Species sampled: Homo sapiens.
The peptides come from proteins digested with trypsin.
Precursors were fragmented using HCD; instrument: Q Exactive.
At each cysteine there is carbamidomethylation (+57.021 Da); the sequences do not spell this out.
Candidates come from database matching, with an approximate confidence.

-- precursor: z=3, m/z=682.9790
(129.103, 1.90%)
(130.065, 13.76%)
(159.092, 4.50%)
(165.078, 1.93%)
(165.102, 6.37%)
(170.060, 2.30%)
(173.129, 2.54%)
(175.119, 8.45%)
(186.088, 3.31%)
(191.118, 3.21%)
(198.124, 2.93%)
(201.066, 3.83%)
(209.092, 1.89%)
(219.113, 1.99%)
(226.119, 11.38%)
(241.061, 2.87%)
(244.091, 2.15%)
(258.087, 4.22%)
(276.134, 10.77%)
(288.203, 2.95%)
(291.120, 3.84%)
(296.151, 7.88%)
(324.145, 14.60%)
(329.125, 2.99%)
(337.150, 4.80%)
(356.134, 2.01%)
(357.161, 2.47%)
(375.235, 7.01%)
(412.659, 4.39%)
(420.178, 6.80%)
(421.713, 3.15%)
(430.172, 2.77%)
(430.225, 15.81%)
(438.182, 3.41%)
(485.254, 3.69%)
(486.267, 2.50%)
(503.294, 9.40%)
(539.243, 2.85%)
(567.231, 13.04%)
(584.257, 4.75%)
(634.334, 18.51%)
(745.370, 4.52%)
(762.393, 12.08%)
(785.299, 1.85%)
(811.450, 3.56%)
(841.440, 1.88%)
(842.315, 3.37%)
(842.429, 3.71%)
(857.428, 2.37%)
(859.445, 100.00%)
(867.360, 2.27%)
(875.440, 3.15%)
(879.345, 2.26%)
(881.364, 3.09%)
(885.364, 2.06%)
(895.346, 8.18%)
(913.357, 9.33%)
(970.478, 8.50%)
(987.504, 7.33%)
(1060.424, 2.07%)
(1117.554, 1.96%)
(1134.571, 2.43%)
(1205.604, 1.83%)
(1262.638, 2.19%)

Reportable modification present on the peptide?
Yes, the peptide is modified: dioxidation on W5.

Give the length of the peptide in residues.
It contains 16 residues.

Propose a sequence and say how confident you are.
HWNEW[+31.9898]GAFQPQMQSLR (good)

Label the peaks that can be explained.
159.09 (W immonium), 175.12 (y1), 191.12 (AF-CO internal), 198.12 (QP-CO internal), 219.11 (AF internal), 226.12 (QP internal), 244.09 (NE internal), 276.13 (FQ internal), 288.20 (y2), 296.15 (a2), 324.15 (b2), 357.16 (PQM internal), 375.24 (y3), 412.66 (b6-H2O++), 420.18 (b3-H2O), 421.71 (y7-NH3++), 430.17 (WNE internal), 430.23 (y7++), 485.25 (y8-H2O++), 486.27 (y4-NH3), 503.29 (y4), 567.23 (b4), 634.33 (y5), 745.37 (y6-NH3), 762.39 (y6), 785.30 (b5), 841.44 (y7-H2O), 842.32 (b6), 859.45 (y7), 885.36 (a7), 895.35 (b7-H2O), 913.36 (b7), 970.48 (y8-NH3), 987.50 (y8), 1060.42 (b8), 1117.55 (y9-NH3), 1134.57 (y9), 1205.60 (y10), 1262.64 (y11)

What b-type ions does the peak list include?
b2, b4, b5, b6, b7 and b8.

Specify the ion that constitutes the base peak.
At m/z 859.445 the ion is y7, which denotes the last 7 residues (PQMQSLR), charge 1+.